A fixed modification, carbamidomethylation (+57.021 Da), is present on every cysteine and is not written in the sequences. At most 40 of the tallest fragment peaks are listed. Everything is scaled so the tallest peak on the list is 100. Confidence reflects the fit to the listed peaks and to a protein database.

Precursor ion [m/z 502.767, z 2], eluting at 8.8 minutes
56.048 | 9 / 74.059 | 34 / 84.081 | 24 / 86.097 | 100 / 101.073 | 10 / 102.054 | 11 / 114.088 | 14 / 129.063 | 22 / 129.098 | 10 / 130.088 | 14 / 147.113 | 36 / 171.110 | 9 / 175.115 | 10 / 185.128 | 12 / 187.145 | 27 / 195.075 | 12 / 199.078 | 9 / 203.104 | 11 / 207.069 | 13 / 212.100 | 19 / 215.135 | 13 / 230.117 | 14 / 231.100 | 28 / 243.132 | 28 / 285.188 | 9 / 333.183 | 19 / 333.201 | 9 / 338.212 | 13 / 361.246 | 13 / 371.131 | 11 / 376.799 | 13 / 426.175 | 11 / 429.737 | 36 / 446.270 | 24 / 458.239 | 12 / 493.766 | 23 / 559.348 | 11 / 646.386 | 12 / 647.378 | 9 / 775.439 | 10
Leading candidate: AGTESIISAR
Certainty: 0.99
Mods: none
Elemental formula: C41H73N13O16
Monoisotopic mass: 1003.5298 Da
Species: Brassica oleracea
Precursor neutral mass: 1003.519 Da
Residues whose order the peaks leave open: A1-T3, S8-R10
Peak annotations:
333.183	y3
446.270	y4
559.348	y5
646.386	y6
775.439	y7
230.117	b3
429.737	y8-H2O^2
458.239	y9-H2O^2
212.100	b3-H2O
101.073	a2
493.766	precursor-H2O^2
74.059	immonium T
86.097	immonium L/I
102.054	immonium E

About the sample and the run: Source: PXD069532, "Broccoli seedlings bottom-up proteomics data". Organism: Brassica oleracea var. italica. Protein extraction, Bradford quantification, in-gel/trypsin digestion; peptides separated on Agilent AdvanceBio Peptide Mapping column (water/acetonitrile/formic acid gradient) with Agilent 1290 HPLC coupled to 6550 iFunnel Q-TOF, ESI MS/MS. Recorded for this sample: material: seedlings. The sample was digested using trypsin. Mass spectrometer 6550 iFunnel Q-TOF LC/MS, fragmentation HCD.